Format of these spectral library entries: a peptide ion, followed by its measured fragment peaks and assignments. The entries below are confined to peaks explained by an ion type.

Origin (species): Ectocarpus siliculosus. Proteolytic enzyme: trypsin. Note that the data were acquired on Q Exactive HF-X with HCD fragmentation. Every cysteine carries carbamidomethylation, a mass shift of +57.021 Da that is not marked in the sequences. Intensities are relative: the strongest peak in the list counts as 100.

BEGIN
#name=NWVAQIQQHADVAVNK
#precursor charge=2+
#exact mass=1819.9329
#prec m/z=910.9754
(129.103;22) (y1-18), (130.086;6) (y1-17), (147.113;13) (y1), (159.092;11) (Imm-W), (171.113;5) (int. VA), (200.103;6) (int. AQ), (243.146;5) (y2-18), (244.130;10) (y2-17),
(261.156;51) (y2), (273.135;67) (a2), (283.116;8) (b2-18), (284.101;9) (b2-17), (299.172;8) (int. VAQ), (301.130;100) (b2), (360.225;16) (y3), (383.171;6) (b3-17),
(400.198;76) (b3), (431.262;23) (y4), (454.206;7) (b4-17), (471.235;18) (b4), (530.331;16) (y5), (599.293;11) (b5), (645.360;8) (y6), (646.313;5) (b11(2+)),
(667.354;7) (y12-17(2+)), (695.355;6) (b6-17), (711.379;13) (y13(2+)), (716.395;11) (y7), (760.913;16) (y14(2+)), (853.454;20) (y8), (902.456;14) (p-17(2+)), (963.501;6) (y9-18),
(964.487;10) (y9-17), (981.513;10) (y9), (1091.563;7) (y10-18), (1092.547;14) (y10-17), (1109.571;20) (y10), (1222.655;20) (y11), (1291.623;8) (b11), (1333.687;9) (y12-17),
(1350.716;12) (y12), (1390.688;9) (b12), (1404.729;6) (y13-17), (1421.749;37) (y13), (1461.733;10) (b13), (1520.824;11) (y14), (1560.802;8) (b14)
END
Reliability: 0.99